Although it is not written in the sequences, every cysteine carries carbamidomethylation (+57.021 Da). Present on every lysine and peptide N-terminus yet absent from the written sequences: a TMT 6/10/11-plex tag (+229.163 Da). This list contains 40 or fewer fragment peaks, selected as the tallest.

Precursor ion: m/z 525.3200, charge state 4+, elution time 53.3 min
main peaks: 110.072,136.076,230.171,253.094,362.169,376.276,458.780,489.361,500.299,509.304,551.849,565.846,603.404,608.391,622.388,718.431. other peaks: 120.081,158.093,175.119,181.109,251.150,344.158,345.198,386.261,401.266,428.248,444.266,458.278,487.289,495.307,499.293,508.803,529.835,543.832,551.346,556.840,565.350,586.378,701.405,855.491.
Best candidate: DVKDTILHDNLK [0.99]
Modified residues: only the fixed ones | Formula: C85[13C]12H163N20[15N]3O27 | Precursor mass error: +5.1 ppm | Explained intensity: 77% | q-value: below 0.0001 | Residues the ladder does not order: none
Identified fragments: y_1 +K at 376.28; y_2 +L at 489.36; y_3 +N at 603.40; y_4 +D at 718.43; y_5 +H at 855.49; y_5^2 at 428.25; b_1 +D at 345.20; b_2 +V at 444.27; b_3^2 +K at 401.27; b_4^2 +D at 458.78; b_5^2 +T at 509.30; b_6^2 +I at 565.85; b_7^2 +L at 622.39; b_9^3 +HD at 499.29; y_3-NH3 at 586.38; y_4-NH3 at 701.41; b_5-H2O^2 at 500.30; b_6-H2O^2 at 556.84; int. LH at 251.15; int. HD at 253.09; Imm-H at 110.07; intact tag at 230.17

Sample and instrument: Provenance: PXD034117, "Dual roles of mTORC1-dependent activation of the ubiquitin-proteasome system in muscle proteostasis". Organism of origin: Mus musculus. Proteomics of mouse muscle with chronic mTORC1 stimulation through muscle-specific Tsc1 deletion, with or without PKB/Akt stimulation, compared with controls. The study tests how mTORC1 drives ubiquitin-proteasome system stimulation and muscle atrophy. Sample conditions: material: skeletal muscle. The protease here was trypsin. Source instrument: Q Exactive HF.